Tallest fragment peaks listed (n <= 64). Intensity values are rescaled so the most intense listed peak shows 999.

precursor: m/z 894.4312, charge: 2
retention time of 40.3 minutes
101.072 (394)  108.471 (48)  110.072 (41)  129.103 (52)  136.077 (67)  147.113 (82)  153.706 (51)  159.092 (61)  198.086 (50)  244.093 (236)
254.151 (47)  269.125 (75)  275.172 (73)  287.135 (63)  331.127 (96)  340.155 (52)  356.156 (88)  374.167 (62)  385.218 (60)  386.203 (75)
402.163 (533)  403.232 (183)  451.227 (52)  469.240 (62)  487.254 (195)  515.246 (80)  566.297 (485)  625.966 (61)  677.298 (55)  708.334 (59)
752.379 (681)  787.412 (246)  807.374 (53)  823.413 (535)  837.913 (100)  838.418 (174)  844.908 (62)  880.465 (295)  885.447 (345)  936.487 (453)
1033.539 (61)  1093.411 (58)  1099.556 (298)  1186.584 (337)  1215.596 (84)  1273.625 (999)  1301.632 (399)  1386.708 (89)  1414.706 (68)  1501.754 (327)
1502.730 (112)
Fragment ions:
| m/z | ion |
|---|---|
| 147.113 | y(1) +K |
| 275.172 | y(2) +Q |
| 403.232 | y(3) +Q |
| 566.297 | y(4) +Y |
| 752.379 | y(5) +W |
| 823.413 | y(6) +A |
| 936.487 | y(7) +L |
| 1099.556 | y(8) +Y |
| 1186.584 | y(9) +S |
| 1273.625 | y(10) +S |
| 837.913 | y(14)++ |
| 515.246 | b(5) |
| 129.103 | y(1)-H2O |
| 385.218 | y(3)-H2O |
| 386.203 | y(3)-NH3 |
| 487.254 | a(5) |
| 101.072 | imm. Q |
| 136.077 | imm. Y |
| 159.092 | imm. W |
| 838.418 | y(14)++ M+1 |
Best candidate: [+42.0106]-ASQSVSSYLAWYQQK
Reliability: almost certain, 99%
Mods: acetylation on the N-terminus; Chemical formula: C81H118N20O26; Precursor mass error: -2.7 ppm; Bonds covered: 11 of 14; Measured neutral mass: 1786.848 Da; Residues the ladder does not order: S2-V5

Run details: The sample is from Homo sapiens. Conditions of this sample: material: saliva; clinical group: healthy. Cleaved with trypsin. Precursors were fragmented using HCD.